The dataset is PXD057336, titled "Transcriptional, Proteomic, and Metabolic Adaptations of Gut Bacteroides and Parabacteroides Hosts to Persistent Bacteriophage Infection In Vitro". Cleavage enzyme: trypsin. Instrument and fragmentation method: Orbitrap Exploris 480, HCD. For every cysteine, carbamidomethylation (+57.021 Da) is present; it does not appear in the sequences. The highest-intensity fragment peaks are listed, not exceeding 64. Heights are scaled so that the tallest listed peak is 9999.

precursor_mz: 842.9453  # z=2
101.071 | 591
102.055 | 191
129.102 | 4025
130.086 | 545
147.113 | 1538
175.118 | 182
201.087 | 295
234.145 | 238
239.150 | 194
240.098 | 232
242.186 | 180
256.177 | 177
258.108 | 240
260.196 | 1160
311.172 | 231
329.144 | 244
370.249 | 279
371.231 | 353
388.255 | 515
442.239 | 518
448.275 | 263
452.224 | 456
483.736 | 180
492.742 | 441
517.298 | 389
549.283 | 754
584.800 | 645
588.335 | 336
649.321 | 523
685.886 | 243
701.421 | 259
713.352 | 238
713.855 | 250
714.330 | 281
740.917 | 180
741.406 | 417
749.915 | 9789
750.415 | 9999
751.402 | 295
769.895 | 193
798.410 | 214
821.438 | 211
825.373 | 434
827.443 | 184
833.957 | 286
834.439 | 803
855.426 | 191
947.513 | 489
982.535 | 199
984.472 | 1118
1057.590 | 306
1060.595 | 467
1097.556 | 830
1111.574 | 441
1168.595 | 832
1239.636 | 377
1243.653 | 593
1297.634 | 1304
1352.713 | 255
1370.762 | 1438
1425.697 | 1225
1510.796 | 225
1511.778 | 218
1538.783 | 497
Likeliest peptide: ADVRPNTTELAEQIK
Probability: 99%
Mods: none | Chemical formula: C71H121N21O26 | Calculated mass: 1683.8792 Da | Bond coverage: 9 of 14 | Species: Bacteroides intestinalis | Order not fixed by the main ion series: A1-D2, V3-R4, P5-T8
Peaks accounted for:
* 101.071 = Imm-Q
* 102.055 = Imm-E
* 129.102 = y1-H2O
* 130.086 = y1-NH3
* 147.113 = y1
* 201.087 = int AE
* 240.098 = int EQ-H2O
* 242.186 = y2-H2O
* 256.177 = int VR
* 258.108 = int EQ
* 260.196 = y2
* 329.144 = int AEQ
* 371.231 = y3-NH3
* 388.255 = y3
* 442.239 = b4
* 483.736 = b9-H2O^2+
* 492.742 = b9^2+
* 517.298 = y4
* 549.283 = b10^2+
* 584.800 = b11^2+
* 588.335 = y5
* 649.321 = b12^2+
* 701.421 = y6
* 713.352 = b13^2+
* 713.855 = b13^2+ isotope
* 740.917 = y13-H2O^2+
* 741.406 = y13-NH3^2+
* 749.915 = y13^2+
* 750.415 = y13^2+ isotope
* 769.895 = b14^2+
* 834.439 = precursor-NH3^2+
* 855.426 = b8
* 984.472 = b9
* 1097.556 = b10
* 1168.595 = b11
* 1243.653 = y11
* 1297.634 = b12
* 1425.697 = b13
* 1538.783 = b14
Probably co-isolated: SVKPNVISAGNAVTLSK, charge 2, m/z 842.98; its peaks: y2 234.145, y4 448.275, y10 947.513, y11 1060.595, y14 1370.762